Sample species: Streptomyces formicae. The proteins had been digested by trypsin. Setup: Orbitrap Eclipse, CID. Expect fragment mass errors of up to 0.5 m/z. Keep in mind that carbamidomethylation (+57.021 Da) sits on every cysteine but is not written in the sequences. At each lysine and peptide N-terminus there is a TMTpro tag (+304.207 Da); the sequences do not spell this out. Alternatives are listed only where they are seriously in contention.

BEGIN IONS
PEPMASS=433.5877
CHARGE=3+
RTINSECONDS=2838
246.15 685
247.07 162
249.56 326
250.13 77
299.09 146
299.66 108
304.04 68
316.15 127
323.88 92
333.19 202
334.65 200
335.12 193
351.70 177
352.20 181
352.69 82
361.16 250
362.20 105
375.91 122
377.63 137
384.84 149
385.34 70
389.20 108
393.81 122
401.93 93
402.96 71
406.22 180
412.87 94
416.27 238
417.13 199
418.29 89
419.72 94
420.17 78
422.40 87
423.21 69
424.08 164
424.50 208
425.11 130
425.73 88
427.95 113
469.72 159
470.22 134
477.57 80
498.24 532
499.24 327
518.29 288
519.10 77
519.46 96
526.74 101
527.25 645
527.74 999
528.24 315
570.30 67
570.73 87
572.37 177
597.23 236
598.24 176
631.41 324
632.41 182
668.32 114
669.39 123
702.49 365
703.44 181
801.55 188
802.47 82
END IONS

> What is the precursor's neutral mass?
1297.741 Da = 3 × (m/z − 1.00728).

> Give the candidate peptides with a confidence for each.
GVGLAVHDAR (very high, 99%)

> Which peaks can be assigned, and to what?
246.15 [y2+], 361.16 [y3+], 498.24 [y4+], 249.56 [y4++], 597.23 [y5+], 299.09 [y5++], 668.32 [y6+], 334.65 [y6++], 419.72 [y8++], 518.29 [b3+], 631.41 [b4+], 702.49 [b5+], 351.70 [b5++], 801.55 [b6+], 527.74 [b8++], 469.72 [b7++ or y9++], 519.10 [b3+ isotope], 703.44 [b5+ isotope], 802.47 [b6+ isotope]

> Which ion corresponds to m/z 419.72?
Peak at m/z 419.72, assigned y8++: the last 8 residues (GLAVHDAR), charge 2+.